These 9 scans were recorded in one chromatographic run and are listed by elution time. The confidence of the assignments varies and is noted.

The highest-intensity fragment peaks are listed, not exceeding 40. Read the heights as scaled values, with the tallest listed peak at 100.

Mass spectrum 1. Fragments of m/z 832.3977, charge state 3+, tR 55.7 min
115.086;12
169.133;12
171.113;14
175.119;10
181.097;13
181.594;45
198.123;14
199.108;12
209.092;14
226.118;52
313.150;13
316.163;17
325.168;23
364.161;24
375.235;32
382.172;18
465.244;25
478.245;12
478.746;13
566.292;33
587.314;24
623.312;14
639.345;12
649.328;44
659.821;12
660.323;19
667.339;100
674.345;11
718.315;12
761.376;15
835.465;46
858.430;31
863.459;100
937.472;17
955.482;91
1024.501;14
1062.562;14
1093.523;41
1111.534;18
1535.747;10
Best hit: (tmtpro)-C(cam)TTPVPTPQSS(ph)PPSSPDLSR (95%)
Formula: C96[13C]7H169N26[15N]2O39PS; Precursor mass error: -0.9 ppm; Protein match: Anion exchange protein (Slc4a7, J9RV59); Organism: Mus musculus; Order not fixed by the main ion series: P4-V5, P6-S11, P16-D17, L18-S19
Peak annotations:
171.113,TP-CO internal
175.119,y1
181.097,TP-H2O internal
198.123,PQ-CO internal
199.108,TP internal
226.118,PQ internal
313.150,PQS internal
375.235,y3
465.244,b1
478.245,y9(2+)
478.746,y9(2+)+i
566.292,b2
587.314,y5
639.345,a3
649.328,b3-H2O
667.339,b3
674.345,y6
761.376,y7
835.465,a5
858.430,y8
863.459,b5
937.472,y9-H2O
955.482,y9
1024.501,y10-H3PO4
1111.534,y11-H3PO4

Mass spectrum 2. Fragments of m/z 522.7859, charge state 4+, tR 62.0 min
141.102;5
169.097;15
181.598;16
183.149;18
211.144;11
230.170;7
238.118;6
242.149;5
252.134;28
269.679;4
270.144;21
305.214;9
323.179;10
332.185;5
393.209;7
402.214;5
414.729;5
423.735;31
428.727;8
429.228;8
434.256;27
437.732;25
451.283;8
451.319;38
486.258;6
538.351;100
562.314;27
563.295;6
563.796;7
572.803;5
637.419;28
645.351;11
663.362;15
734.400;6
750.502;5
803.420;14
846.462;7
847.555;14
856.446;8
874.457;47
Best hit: (tmtpro)-EQTAS(ph)APATPLVSK(tmtpro) (99%)
Formula: C76[13C]14H153N18[15N]4O31P; Precursor mass error: -0.8 ppm; Protein match: Cordon-bleu protein-like 1 (Cobll1, Q3UMF0); Organism: Mus musculus; Order not fixed by the main ion series: S5-T9
Peak annotations:
141.102,AP-CO internal
169.097,AP internal
183.149,PL-CO internal
211.144,PL internal
252.134,PAT-H2O internal
269.679,y2(2+)
270.144,PAT internal
305.214,tag ion
434.256,b1
451.319,y1
538.351,y2
562.314,b2
637.419,y3
645.351,b3-H2O
663.362,b3
734.400,b4
750.502,y4
803.420,b5-H3PO4
847.555,y5
874.457,b6-H3PO4

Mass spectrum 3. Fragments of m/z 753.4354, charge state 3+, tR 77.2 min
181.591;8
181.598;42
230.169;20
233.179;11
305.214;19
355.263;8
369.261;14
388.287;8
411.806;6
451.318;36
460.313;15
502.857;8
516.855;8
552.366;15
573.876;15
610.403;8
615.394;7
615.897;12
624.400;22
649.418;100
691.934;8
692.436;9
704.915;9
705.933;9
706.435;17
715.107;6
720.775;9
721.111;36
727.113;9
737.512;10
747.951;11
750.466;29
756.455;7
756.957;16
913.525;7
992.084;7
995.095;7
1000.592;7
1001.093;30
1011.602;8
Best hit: (tmtpro)-K(tmtpro)IS(ph)LNTYTPTK(tmtpro) (99%)
Formula: C81[13C]21H172N17[15N]6O30P; Precursor mass error: -2.7 ppm; Protein match: Inositol hexakisphosphate and diphosphoinositol-pentakisphosphate kinase 2 (Ppip5k2, Q6ZQB6); Organism: Mus musculus; Order not fixed by the main ion series: I2-T6
Peak annotations:
305.214,tag ion
369.261,b1(2+)
451.318,y1
460.313,b3-H3PO4(2+)
516.855,b4-H3PO4(2+)
552.366,y2
573.876,b5-H3PO4(2+)
624.400,b6-H3PO4(2+)
649.418,y3
705.933,b7-H3PO4(2+)
720.775,p-H3PO4(3+)
737.512,b1
750.466,y4
756.455,b8-H3PO4(2+)
913.525,y5

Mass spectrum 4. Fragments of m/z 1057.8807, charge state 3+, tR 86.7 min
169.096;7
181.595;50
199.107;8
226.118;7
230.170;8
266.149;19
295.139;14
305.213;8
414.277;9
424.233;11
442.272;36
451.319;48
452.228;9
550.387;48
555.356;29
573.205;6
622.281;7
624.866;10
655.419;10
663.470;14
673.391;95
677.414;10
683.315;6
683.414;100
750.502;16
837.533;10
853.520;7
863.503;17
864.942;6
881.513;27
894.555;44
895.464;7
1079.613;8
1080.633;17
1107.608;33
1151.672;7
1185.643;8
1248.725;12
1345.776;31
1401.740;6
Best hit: (tmtpro)-HLQPTPEPQS(ph)PTEPPAWGSSIVK(tmtpro) (95%); alternatively (tmtpro)-HLQPTPEPQSPT(ph)EPPAWGSSIVK(tmtpro) (5%)
Formula: C128[13C]14H222N31[15N]4O44P; Precursor mass error: -3.0 ppm; Protein match: DENN domain-containing protein 4C (Dennd4c, A6H8H2); Organism: Mus musculus; Order not fixed by the main ion series: P4-T5, P6-E7, P8-E13
Peak annotations for the first candidate:
169.096,PA internal
199.107,PT internal
226.118,QP internal
266.149,PPA internal
305.213,tag ion
414.277,a1
442.272,b1
451.319,y1
452.228,PPAW internal
550.387,y2
555.356,b2
624.866,y9(2+)
655.419,a3
663.470,y3
673.391,y10(2+)
683.414,b3
750.502,y4
837.533,y5
853.520,a5
863.503,b5-H2O
864.942,b13-H3PO4(2+)
881.513,b5
894.555,y6
1079.613,a7
1080.633,y7
1107.608,b7
1151.672,y8
1248.725,y9
1345.776,y10
1401.740,b10-H3PO4

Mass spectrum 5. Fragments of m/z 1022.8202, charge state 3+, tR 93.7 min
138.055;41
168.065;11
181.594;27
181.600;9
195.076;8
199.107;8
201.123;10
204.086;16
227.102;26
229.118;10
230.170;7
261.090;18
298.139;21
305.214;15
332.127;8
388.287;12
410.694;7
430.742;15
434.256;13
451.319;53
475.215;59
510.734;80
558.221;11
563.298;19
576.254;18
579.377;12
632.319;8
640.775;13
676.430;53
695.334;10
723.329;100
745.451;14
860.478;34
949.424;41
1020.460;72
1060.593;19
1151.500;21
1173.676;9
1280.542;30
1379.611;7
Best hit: (tmtpro)-EEC(cam)PEAMEVETSVISIDS(ph)PQK(tmtpro) (99%)
Formula: C114[13C]14H211N26[15N]4O49PS2; Precursor mass error: -2.7 ppm; Order not fixed by the main ion series: P4-E5, E10-S18
Peak annotations:
199.107,PE-CO internal
201.123,IS internal
227.102,PE internal
229.118,EV internal
261.090,ME internal
298.139,PEA internal
305.214,tag ion
332.127,EAM internal
430.742,y5-H3PO4(2+)
434.256,b1
451.319,y1
558.221,PEAME internal
563.298,b2
579.377,y2
676.430,y3
695.334,a3
723.329,b3
745.451,y4-H3PO4
860.478,y5-H3PO4
949.424,b5
1020.460,b6
1060.593,y7-H3PO4
1151.500,b7
1173.676,y8-H3PO4
1280.542,b8
1379.611,b9

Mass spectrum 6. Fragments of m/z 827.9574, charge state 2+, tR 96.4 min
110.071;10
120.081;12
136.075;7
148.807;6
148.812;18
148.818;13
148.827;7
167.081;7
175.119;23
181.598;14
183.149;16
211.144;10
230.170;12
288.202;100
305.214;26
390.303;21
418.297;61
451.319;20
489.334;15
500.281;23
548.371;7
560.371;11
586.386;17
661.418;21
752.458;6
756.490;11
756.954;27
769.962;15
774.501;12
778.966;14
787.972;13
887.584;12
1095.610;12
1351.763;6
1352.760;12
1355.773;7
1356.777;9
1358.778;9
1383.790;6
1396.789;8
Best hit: (tmtpro)-IAATILTS(ph)PDLR (95%); alternatively (tmtpro)-IAATILT(ph)SPDLR (5%)
Formula: C64[13C]7H125N16[15N]2O24P; Precursor mass error: -1.5 ppm; Protein match: Aspartate aminotransferase, mitochondrial (Got2, P05202); Organism: Mus musculus; Order not fixed by the main ion series: T7-S8, P9-D10
Peak annotations for the first candidate:
175.119,y1
288.202,y2
305.214,tag ion
390.303,a1
418.297,b1
489.334,b2
500.281,y4
560.371,b3
661.418,b4
756.490,b5-H2O
774.501,b5
778.966,p-H3PO4(2+)
887.584,b6

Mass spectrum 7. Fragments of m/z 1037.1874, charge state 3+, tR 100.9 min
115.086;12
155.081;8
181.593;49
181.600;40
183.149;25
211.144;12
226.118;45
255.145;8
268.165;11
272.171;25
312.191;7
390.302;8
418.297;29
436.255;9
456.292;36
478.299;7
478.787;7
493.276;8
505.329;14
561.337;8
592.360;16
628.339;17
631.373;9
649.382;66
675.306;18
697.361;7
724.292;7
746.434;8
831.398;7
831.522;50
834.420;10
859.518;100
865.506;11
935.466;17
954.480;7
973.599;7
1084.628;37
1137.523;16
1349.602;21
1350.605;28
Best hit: (tmtpro)-LSSGPLPQPLGPLTPDSDTHS(ph)GDALPR (98%)
Formula: C126[13C]7H215N34[15N]2O47P; Precursor mass error: -1.6 ppm; Protein match: LOC633594 protein (Mylk3, B2RQL6); Organism: Mus musculus; Order not fixed by the main ion series: P7-Q8, P9-T14, P15-S21, G22-D23, A24-L25, P26-R27
Peak annotations:
155.081,GP internal
183.149,PL-CO internal
211.144,PL internal
226.118,PQ internal
255.145,y2-NH3
268.165,GPL internal
272.171,y2
312.191,PLT internal
390.302,a1
418.297,b1
436.255,PLPQ internal
456.292,y4
478.299,PLGPL internal
493.276,PQPLG internal
505.329,b2
592.360,b3
628.339,y6
631.373,b4-H2O
649.382,b4
675.306,y13-H3PO4(2+)
697.361,y7-H3PO4
724.292,y13(2+)
746.434,b5
831.522,a6
834.420,y8-H3PO4
859.518,b6
935.466,y9-H3PO4
1084.628,b8
1137.523,y11-H3PO4
1349.602,y13-H3PO4
1350.605,y13-H3PO4+i

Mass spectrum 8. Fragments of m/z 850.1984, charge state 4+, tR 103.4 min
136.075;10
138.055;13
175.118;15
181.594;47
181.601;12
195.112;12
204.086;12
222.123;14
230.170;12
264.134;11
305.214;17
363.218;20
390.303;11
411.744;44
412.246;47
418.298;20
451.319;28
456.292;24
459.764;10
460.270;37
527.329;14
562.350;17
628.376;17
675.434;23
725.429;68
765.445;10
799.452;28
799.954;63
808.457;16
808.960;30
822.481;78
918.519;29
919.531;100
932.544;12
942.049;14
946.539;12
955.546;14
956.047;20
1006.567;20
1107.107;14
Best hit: (tmtpro)-LSGINEIPRPFS(ph)PPVTSNTSPPPTAPLAR (55%); alternatively (tmtpro)-LSGINEIPRPFSPPVTS(ph)NTSPPPTAPLAR (15%); alternatively (tmtpro)-LSGINEIPRPFSPPVTSNT(ph)SPPPTAPLAR (10%); alternatively (tmtpro)-LSGINEIPRPFSPPVT(ph)SNTSPPPTAPLAR (5%)
Protein match: F-BAR domain only protein 2 (Fcho2, Q3UQN2); Organism: Mus musculus
Peak annotations for the first candidate:
175.118,y1
195.112,PP internal
305.214,tag ion
363.218,y7(2+)
390.303,a1
411.744,y8(2+)
418.298,b1
456.292,y4
460.270,y9(2+)
527.329,y5
562.350,b3
628.376,y6
675.434,b4
725.429,y7
799.452,b12-H3PO4(2+)
822.481,y8
918.519,b6
919.531,y9
1006.567,y10

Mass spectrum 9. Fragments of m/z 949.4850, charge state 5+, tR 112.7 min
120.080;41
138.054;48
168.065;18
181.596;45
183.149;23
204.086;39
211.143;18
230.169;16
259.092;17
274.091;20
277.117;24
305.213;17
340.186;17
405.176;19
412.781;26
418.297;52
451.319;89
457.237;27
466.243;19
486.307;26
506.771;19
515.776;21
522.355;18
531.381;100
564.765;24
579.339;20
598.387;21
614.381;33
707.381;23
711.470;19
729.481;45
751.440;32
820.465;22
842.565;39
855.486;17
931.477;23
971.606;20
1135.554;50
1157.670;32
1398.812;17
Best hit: (tmtpro)-IIPTLEEGLQLPS(ph)PTATSQLPLESDAVEC(cam)LNYQHYK(tmtpro) (60%); alternatively (tmtpro)-IIPTLEEGLQLPSPTATS(ph)QLPLESDAVEC(cam)LNYQHYK(tmtpro) (15%); alternatively (tmtpro)-IIPTLEEGLQLPSPT(ph)ATSQLPLESDAVEC(cam)LNYQHYK(tmtpro) (5%); alternatively (tmtpro)-IIPTLEEGLQLPSPTAT(ph)SQLPLESDAVEC(cam)LNYQHYK(tmtpro) (5%)
Protein match: Heterogeneous nuclear ribonucleoprotein K (Hnrnpk, P61979); Organism: Mus musculus
Peak annotations for the first candidate:
183.149,IP-CO internal
211.143,IP internal
259.092,EE internal
305.213,tag ion
340.186,PLE internal
418.297,b1
451.319,y1
531.381,b2
614.381,y2
711.470,b4-H2O
729.481,b4
751.440,y3
842.565,b5
971.606,b6
1135.554,y16(2+)
1157.670,b8
1398.812,b10

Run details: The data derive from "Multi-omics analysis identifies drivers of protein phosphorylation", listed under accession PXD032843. Sample origin: Mus musculus. The study asks which genetic factors drive protein phosphorylation across genetically diverse mice. Heart, kidney and liver from one male and one female mouse of each of 58 Collaborative Cross strains were profiled for proteins, phosphopeptides and transcripts. Phosphorylation QTL were mapped and mediation analysis identified kinases and other regulators. Each run is a TMT multiplex of many mice. Sample conditions: strain: Collaborative Cross strains (mixed in multiplex); material: heart; treatment: fasted 6 hours; extract: Fe-NTA phosphopeptide enrichment; multiplexed samples: male and female mice of 58 Collaborative Cross strains plus pooled reference. For digestion, trypsin was used. The data were collected using HCD fragmentation.